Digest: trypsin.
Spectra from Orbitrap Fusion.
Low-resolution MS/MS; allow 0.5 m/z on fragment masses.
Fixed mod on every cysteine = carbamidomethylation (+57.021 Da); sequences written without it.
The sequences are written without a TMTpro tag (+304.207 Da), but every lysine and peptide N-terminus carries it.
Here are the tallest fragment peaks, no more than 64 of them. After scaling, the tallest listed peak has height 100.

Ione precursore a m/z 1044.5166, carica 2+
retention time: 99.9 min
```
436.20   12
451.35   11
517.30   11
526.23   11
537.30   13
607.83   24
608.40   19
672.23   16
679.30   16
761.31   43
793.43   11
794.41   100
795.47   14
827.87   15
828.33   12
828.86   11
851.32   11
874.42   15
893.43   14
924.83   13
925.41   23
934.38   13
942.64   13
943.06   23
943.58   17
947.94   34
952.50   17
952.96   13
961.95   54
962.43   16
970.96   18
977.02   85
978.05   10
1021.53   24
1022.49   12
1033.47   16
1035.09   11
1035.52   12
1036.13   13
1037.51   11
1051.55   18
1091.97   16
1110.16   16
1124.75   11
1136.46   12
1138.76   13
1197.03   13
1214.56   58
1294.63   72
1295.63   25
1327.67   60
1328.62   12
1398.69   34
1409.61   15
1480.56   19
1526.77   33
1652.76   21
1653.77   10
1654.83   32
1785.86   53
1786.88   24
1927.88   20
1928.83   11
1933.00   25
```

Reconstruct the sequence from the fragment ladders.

Precursor: m/z 1044.5166; charge: 2+; neutral mass: 2087.019 Da.

y fragments, read from the C-terminus, starting with one water and one proton (19.018):
y? 761.31: +742.29 = a gap that this step does not resolve
y? 874.42: +113.11 = L/I
y? 1037.51: +163.09 = Y
y? 1136.46: +98.95 = V
y? 1294.63: +158.17 = tentatively A + S, or G + T, order unknown
y? 1409.61: +114.98 = D
y? 1480.56: +70.95 = A
y? 1652.76: +172.20 = tentatively A + T, or D + G, order unknown
Difference between MH+ and the last y ion: 435.27 = M with the terminal +304.21

From the N-terminus, the b series, with one proton (1.007) as its origin:
b1 436.20: +435.19 = M with the terminal +304.21
b2 537.30: +101.10 = T
b3 608.40: +71.10 = A
b4 679.30: +70.90 = A
b5 794.41: +115.11 = D
b6 851.32: +56.91 = G
b7 952.50: +101.18 = T
b8 1051.55: +99.05 = V
b9 1214.56: +163.01 = Y
b10 1327.67: +113.11 = L/I
b11 1398.69: +71.02 = A
b12 1526.77: +128.08 = Q
b13 1654.83: +128.06 = Q
b14 1785.86: +131.03 = M
Between the last b ion and the whole peptide (MH+ - H2O): 284.16 = tentatively F + H, or H + M(+15.99), or Q + R, order unknown

Partial sequence: MTAADGTVYLAQQM<gap 284.16>. L stands for leucine or isoleucine, which have the same mass.

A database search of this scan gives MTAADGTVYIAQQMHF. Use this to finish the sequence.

Gap 284.16 -> HF (284.127)
Whole peptide: calculated 2087.014 Da, measured 2087.019.

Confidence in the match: confident
Peak assignments:
436.20	b1
537.30	b2
608.40	b3
672.23	y5-H2O
679.30	b4
761.31	y6
794.41	b5
795.47	b5 M+1
851.32	b6
874.42	y7
934.38	b7-H2O
952.50	b7
961.95	b15²⁺
1033.47	b8-H2O
1035.52	prec-H2O²⁺
1037.51	y8
1051.55	b8
1136.46	y9
1214.56	b9
1294.63	y11
1295.63	y11 M+1
1327.67	b10
1328.62	b10 M+1
1398.69	b11
1409.61	y12
1480.56	y13
1526.77	b12
1652.76	y15
1653.77	y15 M+1
1654.83	b13
1785.86	b14
1786.88	b14 M+1